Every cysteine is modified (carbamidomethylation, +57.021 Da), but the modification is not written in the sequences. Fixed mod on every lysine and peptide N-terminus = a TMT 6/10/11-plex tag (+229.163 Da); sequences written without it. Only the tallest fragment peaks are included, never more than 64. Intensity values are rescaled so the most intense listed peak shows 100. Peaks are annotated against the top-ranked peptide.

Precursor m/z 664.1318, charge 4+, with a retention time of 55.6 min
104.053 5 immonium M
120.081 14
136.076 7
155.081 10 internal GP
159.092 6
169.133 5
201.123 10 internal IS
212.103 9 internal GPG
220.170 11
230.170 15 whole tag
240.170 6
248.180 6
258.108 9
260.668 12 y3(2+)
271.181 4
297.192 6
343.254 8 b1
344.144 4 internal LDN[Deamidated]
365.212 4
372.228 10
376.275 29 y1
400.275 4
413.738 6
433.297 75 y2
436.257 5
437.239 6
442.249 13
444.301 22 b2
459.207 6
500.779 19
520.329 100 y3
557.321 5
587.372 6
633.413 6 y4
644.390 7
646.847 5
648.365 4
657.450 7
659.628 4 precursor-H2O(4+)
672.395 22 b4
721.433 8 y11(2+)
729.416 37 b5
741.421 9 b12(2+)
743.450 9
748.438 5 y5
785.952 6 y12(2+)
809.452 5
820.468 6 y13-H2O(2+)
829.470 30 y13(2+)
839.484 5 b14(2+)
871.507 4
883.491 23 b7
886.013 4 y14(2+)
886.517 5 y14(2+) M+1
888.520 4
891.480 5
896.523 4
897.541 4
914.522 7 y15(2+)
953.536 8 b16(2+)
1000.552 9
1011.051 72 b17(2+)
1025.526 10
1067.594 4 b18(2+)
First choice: LTPMGPGISELRPVLDN[Deamidated]LSGK
Assignment confidence: almost certain, 99%
Modifications: deamidation on N17
Monoisotopic mass: 2652.4926 Da
Precursor error: +2.1 ppm
Intensity explained: 71%
Precursor neutral mass: 2652.498 Da
Order not shown by the fragments: P3-M4, L11-R12, P13-V14, L15-D16

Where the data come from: The sample analysed here came from Oceanidesulfovibrio marinus. Proteolysis was carried out with trypsin. How were the spectra acquired? On Q Exactive Plus, using HCD.